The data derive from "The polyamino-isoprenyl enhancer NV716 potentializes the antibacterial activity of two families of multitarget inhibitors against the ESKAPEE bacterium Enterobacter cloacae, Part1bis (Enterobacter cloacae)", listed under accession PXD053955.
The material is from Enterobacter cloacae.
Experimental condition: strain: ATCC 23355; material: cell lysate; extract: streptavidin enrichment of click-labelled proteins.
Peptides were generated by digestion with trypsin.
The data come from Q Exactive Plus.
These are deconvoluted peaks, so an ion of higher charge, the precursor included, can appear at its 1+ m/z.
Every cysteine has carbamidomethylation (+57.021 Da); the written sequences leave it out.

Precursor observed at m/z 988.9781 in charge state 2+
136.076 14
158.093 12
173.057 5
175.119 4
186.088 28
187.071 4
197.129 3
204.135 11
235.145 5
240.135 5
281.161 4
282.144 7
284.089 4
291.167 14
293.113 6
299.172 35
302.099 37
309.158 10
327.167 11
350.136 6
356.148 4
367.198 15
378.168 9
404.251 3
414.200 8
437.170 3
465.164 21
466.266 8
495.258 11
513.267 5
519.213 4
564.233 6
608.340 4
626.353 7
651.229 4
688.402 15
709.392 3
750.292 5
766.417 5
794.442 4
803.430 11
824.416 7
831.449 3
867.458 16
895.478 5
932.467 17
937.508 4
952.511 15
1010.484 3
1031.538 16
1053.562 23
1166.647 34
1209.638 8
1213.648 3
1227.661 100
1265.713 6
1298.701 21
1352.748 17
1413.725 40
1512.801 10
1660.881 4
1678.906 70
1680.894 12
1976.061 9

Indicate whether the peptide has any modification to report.
Modifications to report: none.

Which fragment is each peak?
204.135 is y2; 291.167 is y3; 404.251 is y4; 688.402 is y7; 803.430 is y8; 932.467 is y9; 1031.538 is y10; 1227.661 is y12; 1298.701 is y13; 1413.725 is y14; 1512.801 is y15; 173.057 is b2; 302.099 is b3; 465.164 is b4; 564.233 is b5; 750.292 is b7; 284.089 is b3-18; 437.170 is a4; 187.071 is internal GE; 197.129 is internal PV; 293.113 is internal EY; 350.136 is internal GEY; 378.168 is internal YVD; 136.076 is immonium Y

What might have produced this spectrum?
DGEYVDAPVVEDGNLISGK
Confidence in the match: 99%
Not ruled out: n/a